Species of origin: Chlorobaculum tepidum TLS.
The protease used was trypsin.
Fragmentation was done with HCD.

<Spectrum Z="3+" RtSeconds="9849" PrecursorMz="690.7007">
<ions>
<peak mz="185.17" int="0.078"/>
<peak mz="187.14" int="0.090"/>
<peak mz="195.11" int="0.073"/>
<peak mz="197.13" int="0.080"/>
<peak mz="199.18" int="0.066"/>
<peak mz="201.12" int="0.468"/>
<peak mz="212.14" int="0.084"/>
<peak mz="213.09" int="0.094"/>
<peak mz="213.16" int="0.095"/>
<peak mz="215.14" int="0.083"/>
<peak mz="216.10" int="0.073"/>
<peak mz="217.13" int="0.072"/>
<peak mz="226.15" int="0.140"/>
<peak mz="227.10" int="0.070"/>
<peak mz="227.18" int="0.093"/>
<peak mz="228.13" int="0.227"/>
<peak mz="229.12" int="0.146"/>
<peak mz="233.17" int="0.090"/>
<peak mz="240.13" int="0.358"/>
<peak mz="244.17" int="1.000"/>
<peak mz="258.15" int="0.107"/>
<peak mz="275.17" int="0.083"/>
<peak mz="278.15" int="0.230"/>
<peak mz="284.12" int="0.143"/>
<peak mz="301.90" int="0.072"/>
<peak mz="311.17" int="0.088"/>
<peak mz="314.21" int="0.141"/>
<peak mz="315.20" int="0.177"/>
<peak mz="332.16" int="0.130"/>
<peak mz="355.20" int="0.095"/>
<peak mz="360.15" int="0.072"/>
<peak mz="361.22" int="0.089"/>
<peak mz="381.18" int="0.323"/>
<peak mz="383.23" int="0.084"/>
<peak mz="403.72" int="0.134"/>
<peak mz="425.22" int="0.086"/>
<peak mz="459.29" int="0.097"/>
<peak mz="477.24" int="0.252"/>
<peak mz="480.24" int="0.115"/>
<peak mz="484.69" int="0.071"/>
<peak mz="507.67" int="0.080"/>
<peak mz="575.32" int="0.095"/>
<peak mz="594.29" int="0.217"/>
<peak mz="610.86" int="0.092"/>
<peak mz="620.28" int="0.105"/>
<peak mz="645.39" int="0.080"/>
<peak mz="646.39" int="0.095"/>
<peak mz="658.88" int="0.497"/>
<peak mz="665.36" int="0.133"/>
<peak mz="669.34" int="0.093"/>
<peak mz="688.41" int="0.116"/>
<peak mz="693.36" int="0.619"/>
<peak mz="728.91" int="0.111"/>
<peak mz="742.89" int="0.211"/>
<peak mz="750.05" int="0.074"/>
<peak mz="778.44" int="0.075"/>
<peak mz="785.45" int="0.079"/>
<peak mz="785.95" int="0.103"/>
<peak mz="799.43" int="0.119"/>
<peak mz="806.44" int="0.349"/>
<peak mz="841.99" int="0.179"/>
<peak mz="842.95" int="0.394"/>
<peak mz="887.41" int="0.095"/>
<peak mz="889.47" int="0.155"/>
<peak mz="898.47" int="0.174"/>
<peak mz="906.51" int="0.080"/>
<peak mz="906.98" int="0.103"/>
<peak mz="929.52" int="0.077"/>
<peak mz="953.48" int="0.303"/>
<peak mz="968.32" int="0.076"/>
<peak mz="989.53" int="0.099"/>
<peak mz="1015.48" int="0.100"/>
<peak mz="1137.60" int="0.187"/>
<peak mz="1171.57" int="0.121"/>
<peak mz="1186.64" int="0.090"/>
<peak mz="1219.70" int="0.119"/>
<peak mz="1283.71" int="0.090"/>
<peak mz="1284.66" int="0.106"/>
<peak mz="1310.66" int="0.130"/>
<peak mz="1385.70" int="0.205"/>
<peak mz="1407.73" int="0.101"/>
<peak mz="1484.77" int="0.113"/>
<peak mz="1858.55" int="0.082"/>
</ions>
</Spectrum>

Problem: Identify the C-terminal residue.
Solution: Lysine, K.

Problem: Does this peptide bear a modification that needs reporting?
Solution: No reportable modification.

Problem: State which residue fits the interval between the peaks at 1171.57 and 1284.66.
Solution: Observed 113.09, residue mass 113.08, matched to leucine or isoleucine (L/I).

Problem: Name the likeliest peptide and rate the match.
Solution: GTVQSIVTIQRPFSMFMK (confidence 99%)

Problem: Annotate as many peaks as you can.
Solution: 240.13 b3-H2O, 258.15 b3, 278.15 y2, 314.21 int. IVT, 332.16 int. PFS, 425.22 y3, 693.36 y11++, 742.89 y12++, 799.43 y13++, 842.95 y14++, 887.41 y7, 898.47 y15-NH3++, 906.98 y15++, 1171.57 y9, 1284.66 y10, 1385.70 y11, 1484.77 y12

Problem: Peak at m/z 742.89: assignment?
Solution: For m/z 742.89, the assignment is y12++: the last 12 residues (VTIQRPFSMFMK), charge 2+.

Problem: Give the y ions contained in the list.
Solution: y2, y3, y7, y9, y10, y11, y12, y13, y14 and y15.

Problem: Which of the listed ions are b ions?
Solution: b3.